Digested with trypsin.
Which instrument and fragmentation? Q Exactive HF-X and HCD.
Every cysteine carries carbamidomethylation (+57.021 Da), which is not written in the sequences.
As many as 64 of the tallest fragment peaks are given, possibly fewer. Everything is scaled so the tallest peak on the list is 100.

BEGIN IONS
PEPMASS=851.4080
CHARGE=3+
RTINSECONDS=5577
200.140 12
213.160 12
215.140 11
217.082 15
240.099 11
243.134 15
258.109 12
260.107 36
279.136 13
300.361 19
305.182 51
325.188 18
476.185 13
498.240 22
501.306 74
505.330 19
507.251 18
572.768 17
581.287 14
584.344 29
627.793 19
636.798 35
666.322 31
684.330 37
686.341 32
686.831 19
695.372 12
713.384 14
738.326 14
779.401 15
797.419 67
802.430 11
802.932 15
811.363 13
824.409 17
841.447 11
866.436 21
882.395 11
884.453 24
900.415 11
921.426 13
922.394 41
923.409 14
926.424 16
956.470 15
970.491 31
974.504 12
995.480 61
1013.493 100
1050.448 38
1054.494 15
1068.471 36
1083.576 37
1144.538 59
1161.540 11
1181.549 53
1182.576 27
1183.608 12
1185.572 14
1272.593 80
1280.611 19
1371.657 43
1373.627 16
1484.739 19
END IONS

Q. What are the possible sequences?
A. SSVSHSVLSEMQVIEQET(+79.97)PVSAK, probability 99%

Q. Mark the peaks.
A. 305.182 y3, 501.306 y5, 811.363 y7, 1068.471 y9, 1181.549 y10, 1280.611 y11, 498.240 b5, 684.330 b7, 797.419 b8, 884.453 b9, 1013.493 b10, 507.251 b10^2, 1144.538 b11, 572.768 b11^2, 1272.593 b12, 636.798 b12^2, 1371.657 b13, 686.341 b13^2, 1484.739 b14, 200.140 y2-18, 584.344 y6-98, 713.384 y7-98, 841.447 y8-98, 921.426 y8-18, 922.394 y8-17, 970.491 y9-98, 1050.448 y9-18, 1083.576 y10-98, 926.424 y16-17^2, 666.322 b7-18, 779.401 b8-18, 866.436 b9-18, 995.480 b10-18, 627.793 b12-18^2, 213.160 int. VL, 215.140 int. IE-28, 217.082 int. SE, 240.099 int. EQ-18, 243.134 int. IE, 258.109 int. EQ, 260.107 int. MQ, 476.185 int. SEMQ

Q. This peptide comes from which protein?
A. ADP-ribosylation factor GTPase-activating protein 2 (ARFGAP2, Q8N6H7), residues 314 to 336.

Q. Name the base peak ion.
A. m/z 1013.493 is b10: the first 10 residues (SSVSHSVLSE), charge 1+.

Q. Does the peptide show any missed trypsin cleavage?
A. None.

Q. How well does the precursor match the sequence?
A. theoretical_mz=851.4032; error=+5.7 ppm.